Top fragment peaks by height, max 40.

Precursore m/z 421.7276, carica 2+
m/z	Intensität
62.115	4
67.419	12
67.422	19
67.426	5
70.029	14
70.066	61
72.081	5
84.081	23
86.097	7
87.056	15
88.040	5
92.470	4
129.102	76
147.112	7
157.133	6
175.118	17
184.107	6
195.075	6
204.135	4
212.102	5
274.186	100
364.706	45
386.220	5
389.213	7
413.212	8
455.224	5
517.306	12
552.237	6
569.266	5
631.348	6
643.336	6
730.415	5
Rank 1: NPNKDVR
Estimated confidence: 0.99
Modifications: none
Calculated mass: 841.4406 Da
Source protein: Sister chromatid cohesion protein PDS5 homolog A (PDS5A, Q29RF7)
Position in protein: 81-87
Protein's organism: Homo sapiens
Measured neutral mass: 841.441 Da
Ions assigned: y1 175.118; y2 274.186; y3 389.213; y4 517.306; y5 631.348; y6^2 364.706; b2 212.102; b5 569.266; b2-NH3 195.075; b5-NH3 552.237; a1 87.056; a2 184.107; p-NH3^2 413.212; internal-PNKD 455.224; imm(P) 70.066; imm(V) 72.081; imm(K-NH3) 84.081; imm(D) 88.040

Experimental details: The sample originates from Homo sapiens. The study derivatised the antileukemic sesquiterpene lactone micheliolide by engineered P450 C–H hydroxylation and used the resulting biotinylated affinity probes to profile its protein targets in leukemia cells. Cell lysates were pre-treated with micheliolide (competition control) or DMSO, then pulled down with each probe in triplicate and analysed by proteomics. Conditions of this sample: strain: M9-ENL1; material: cell lysate; extract: neutravidin pull-down with biotinylated micheliolide probe. Proteolytic enzyme: trypsin. Instrument = Q Exactive Plus; fragmentation = HCD.